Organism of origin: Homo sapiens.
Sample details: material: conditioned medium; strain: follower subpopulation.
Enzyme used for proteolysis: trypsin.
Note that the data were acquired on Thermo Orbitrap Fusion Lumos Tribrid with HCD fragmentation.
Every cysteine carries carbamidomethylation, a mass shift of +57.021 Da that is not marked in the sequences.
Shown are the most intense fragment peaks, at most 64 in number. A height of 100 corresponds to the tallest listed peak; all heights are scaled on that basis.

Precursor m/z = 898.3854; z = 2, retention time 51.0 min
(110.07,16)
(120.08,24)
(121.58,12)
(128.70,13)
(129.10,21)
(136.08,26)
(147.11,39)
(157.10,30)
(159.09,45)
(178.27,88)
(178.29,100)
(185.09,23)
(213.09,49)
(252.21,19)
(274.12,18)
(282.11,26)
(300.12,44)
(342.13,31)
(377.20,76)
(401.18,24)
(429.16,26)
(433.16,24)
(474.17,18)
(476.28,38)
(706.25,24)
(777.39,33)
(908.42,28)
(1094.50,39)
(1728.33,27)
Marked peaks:
y_1	147.11
y_3	377.20
y_4	476.28
y_6	777.39
y_7	908.42
y_8	1094.50
b_2	185.09
b_3	300.12
b_4	429.16
y_1-H2O	129.10
b_3-H2O	282.11
a_2	157.10
PD internal	213.09
CL internal	274.12
PDE internal	342.13
DWV internal	401.18
WMD internal	433.16
immonium W	159.09
Candidate peptides:
* SPDECLWMDWVTEK (prob. 0.99)
Modifications: only the fixed ones
Molecular formula: C79H114N18O26S2
Error: -1.7 ppm
Matched intensity: 63%
Bonds covered: 9 of 13
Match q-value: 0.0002
Peptide ends: one end was not made by the enzyme
Order not fixed by the main ion series: S1-P2, C5-L6, D9-W10, T12-E13